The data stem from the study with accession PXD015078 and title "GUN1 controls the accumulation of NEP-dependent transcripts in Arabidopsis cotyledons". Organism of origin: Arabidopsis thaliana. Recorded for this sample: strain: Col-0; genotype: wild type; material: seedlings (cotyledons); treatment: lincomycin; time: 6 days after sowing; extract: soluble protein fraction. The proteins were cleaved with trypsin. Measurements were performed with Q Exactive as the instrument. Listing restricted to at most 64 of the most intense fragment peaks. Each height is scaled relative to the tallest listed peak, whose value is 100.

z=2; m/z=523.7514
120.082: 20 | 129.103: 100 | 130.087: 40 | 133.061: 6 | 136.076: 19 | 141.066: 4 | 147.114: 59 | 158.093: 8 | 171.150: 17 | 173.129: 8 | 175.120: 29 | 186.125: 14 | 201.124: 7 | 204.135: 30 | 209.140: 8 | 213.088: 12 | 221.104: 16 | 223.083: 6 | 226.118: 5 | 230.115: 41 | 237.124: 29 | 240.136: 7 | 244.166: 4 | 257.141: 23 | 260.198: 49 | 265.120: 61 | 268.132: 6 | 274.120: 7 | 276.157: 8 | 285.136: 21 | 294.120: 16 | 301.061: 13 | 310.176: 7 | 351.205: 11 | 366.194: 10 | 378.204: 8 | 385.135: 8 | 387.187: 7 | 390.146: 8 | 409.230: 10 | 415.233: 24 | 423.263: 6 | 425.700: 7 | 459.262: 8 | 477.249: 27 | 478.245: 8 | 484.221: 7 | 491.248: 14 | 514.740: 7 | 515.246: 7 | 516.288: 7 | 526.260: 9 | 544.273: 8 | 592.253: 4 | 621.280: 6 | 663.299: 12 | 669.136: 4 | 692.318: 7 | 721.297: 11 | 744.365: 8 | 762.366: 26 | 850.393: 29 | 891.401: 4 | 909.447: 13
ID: HFVGDGGTEK
How sure: almost certain
PTMs: none | Formula: C45H67N13O16 | Monoisotopic mass: 1045.4829 Da | Precursor error: +5.1 ppm | Bond coverage: 6 of 9 | Residues the ladder does not order: G4-D5, G6-T8
Fragment matches:
| m/z | ion |
|---|---|
| 120.082 | immonium F |
| 129.103 | y1-H2O |
| 130.087 | y1-NH3 |
| 147.114 | y1 |
| 237.124 | y5-H2O++ |
| 257.141 | a2 |
| 276.157 | y2 |
| 285.136 | b2 |
| 366.194 | b3-H2O |
| 491.248 | y5 |
| 514.740 | precursor-H2O++ |
| 515.246 | precursor-H2O++ 13C |
| 663.299 | y7 |
| 744.365 | y8-H2O |
| 762.366 | y8 |
| 909.447 | y9 |